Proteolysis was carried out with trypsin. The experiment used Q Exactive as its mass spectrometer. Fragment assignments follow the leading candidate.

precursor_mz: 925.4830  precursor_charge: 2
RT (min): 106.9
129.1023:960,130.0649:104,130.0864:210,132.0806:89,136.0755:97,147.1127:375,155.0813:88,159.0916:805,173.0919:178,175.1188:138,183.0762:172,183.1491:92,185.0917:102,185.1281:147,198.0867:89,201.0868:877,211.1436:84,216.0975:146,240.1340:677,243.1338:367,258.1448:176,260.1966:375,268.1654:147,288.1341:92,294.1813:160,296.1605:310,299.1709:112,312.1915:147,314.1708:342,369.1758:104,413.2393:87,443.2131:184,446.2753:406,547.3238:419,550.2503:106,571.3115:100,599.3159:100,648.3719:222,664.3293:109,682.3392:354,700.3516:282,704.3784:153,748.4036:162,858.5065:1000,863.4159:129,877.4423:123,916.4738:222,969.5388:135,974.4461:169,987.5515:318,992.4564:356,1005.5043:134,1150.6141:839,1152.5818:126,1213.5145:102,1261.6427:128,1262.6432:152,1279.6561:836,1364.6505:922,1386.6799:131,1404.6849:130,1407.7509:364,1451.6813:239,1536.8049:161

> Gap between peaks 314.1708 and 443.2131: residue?
A gap of 129.0423 fits glutamate (E), residue mass 129.0426.

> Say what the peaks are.
y1-H2O (129.1023); y1-NH3 (130.0864); imm Y (136.0755); y1 (147.1127); imm W (159.0916); a2 (173.0919); b2-H2O (183.0762); internal PL-CO (183.1491); internal AL (185.1281); b2 (201.0868); internal PL (211.1436); internal EK-H2O (240.1340); internal LE (243.1338); internal EK (258.1448); y2 (260.1966); internal TW (288.1341); internal PLT-H2O (294.1813); b3-H2O (296.1605); internal PLT (312.1915); b3 (314.1708); internal PLTT (413.2393); b4 (443.2131); y3 (446.2753); y4 (547.3238); internal EKEY (550.2503); b5 (571.3115); internal PLTTW (599.3159); y5 (648.3719); b6-H2O (682.3392); b6 (700.3516); y11++ (704.3784); y7 (858.5065); b7 (863.4159); prec-H2O++ (916.4738); y8-H2O (969.5388); b8-H2O (974.4461); y8 (987.5515); b8 (992.4564); y9 (1150.6141); y10-H2O (1261.6427); y10-H2O M+1 (1262.6432); y10 (1279.6561); b12-H2O (1386.6799); b12 (1404.6849); y11 (1407.7509); y12 (1536.8049)

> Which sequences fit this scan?
EALEKEYEPLTTWLK [near certain, 99%]

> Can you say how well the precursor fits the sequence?
The error is +0.3 ppm, given a calculated m/z of 925.4827.

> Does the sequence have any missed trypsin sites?
1, namely after K5.